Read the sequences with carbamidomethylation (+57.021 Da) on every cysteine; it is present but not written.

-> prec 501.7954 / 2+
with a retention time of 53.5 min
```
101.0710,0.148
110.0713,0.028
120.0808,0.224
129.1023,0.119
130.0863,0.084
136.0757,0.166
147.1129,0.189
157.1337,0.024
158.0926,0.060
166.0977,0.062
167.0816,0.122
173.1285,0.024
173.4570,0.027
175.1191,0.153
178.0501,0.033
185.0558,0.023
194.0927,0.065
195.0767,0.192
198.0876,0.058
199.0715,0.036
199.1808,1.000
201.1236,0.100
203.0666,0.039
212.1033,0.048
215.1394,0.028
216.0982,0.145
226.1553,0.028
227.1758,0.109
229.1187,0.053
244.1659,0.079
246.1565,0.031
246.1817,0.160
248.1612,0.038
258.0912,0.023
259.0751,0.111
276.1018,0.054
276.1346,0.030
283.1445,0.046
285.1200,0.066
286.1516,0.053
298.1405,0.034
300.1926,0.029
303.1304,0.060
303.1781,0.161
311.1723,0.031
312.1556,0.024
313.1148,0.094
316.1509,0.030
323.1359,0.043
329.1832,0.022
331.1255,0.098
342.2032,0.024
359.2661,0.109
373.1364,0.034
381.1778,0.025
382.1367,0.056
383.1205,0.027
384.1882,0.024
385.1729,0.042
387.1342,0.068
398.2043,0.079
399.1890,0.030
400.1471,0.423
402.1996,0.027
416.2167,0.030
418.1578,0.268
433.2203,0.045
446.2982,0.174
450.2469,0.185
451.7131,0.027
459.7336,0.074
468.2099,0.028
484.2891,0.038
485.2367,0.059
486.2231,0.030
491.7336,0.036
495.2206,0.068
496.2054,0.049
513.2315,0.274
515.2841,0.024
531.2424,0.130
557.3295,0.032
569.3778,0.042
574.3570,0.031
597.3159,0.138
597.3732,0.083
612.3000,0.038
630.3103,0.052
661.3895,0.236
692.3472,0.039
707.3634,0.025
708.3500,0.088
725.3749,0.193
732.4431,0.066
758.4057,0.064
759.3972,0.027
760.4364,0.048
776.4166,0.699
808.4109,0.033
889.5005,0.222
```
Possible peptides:
1. IIDSQSLVK 99%
Modifications: none | Chemical formula: C44H79N11O15 | Precursor error: +0.5 ppm | Share of listed intensity explained: 45% | Bonds covered: 8 of 8 | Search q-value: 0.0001 | Neutral mass: 1001.576 Da
Identified fragments:
imm Q 101.07
y1-18 129.10
y1-17 130.09
y1 147.11
a2 199.18
y4-17^2 215.14
b2 227.18
y2 246.18
internal SQS-18 285.12
internal IDS-18 298.14
internal SLV 300.19
internal SQS 303.13
internal QSL-18 311.17
internal DSQ-18 313.11
internal IDS 316.15
internal QSL 329.18
internal DSQ 331.13
b3 342.20
y3 359.27
internal SQSL 416.22
internal DSQS 418.16
y4 446.30
y5-17 557.33
y5 574.36
y6 661.39
y7-18 758.41
y7-17 759.40
y7 776.42
y8 889.50
Looks chimeric with: QM(ox)QFFGAR (2+, m/z 500.74): y1 175.12, y2 246.16, b2 276.10, y3 303.18, y4 450.25, y5 597.32, y6 725.37

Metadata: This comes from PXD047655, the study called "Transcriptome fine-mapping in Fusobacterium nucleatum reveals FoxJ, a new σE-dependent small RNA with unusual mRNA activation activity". Origin (species): Fusobacterium nucleatum subsp. nucleatum ATCC 23726. Cleaved with trypsin. Instrument used: Orbitrap Fusion. Fragmentation used: HCD.